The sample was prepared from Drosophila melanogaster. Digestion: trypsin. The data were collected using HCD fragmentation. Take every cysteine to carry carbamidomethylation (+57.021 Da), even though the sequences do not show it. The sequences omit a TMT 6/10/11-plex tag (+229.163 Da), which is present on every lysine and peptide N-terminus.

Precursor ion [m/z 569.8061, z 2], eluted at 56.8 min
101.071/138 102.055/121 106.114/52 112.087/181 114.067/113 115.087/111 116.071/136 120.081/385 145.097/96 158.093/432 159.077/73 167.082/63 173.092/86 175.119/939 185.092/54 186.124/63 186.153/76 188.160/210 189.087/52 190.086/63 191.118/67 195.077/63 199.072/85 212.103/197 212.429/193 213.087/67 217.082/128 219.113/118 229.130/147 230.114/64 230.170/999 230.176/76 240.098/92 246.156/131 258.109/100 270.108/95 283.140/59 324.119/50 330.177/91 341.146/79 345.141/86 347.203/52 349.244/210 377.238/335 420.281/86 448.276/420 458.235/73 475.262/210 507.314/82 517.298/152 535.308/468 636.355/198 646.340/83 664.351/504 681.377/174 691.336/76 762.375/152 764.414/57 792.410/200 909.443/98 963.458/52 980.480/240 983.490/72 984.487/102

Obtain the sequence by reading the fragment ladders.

Precursor m/z 569.8061, charge 2+, neutral mass 1137.598 Da.

Starting from water plus a proton (19.018), the y series reads from the C-terminus:
y1 175.119: +156.101 = R
y2 246.156: +71.037 = A
y3 347.203: +101.047 = T
y4 475.262: +128.059 = Q
y6 691.336: +216.074 = a gap (could be D + T, or E + S, in either order)
y7 762.375: +71.039 = A
Step from the final y ion to the whole peptide (MH+): 376.23 = F with the terminal +229.16

The b ladder begins at 1.007 (a proton) and is read from the N-terminus:
b1 377.238: +376.231 = F with the terminal +229.16
b2 448.276: +71.038 = A
b3 535.308: +87.032 = S
b4 664.351: +129.043 = E
b5 792.410: +128.059 = Q
The gap from the last b ion to the whole peptide (MH+, less water) is 328.18, which corresponds to an unread stretch

Spectrum assigned to FASEQTAR (calc. 1137.598 Da).

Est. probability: 0.99
Fragment matches: 101.071 (immonium Q), 102.055 (immonium E), 112.087 (immonium R-NH3), 120.081 (immonium F), 145.097 (internal-TA-CO), 158.093 (y1-NH3), 159.077 (internal-AS), 173.092 (internal-TA), 175.119 (y1), 189.087 (internal-SE-CO), 199.072 (internal-SE-H2O), 212.103 (internal-QT-H2O), 217.082 (internal-SE), 229.130 (y2-NH3), 230.114 (internal-QT), 230.170 (tag ion), 240.098 (internal-EQ-H2O), 246.156 (y2), 258.109 (internal-EQ), 330.177 (y3-NH3), 345.141 (internal-SEQ), 347.203 (y3), 349.244 (a1), 377.238 (b1), 420.281 (a2), 448.276 (b2), 458.235 (y4-NH3), 475.262 (y4), 507.314 (a3), 517.298 (b3-H2O), 535.308 (b3), 636.355 (a4), 646.340 (b4-H2O), 664.351 (b4), 691.336 (y6), 762.375 (y7), 764.414 (a5), 792.410 (b5)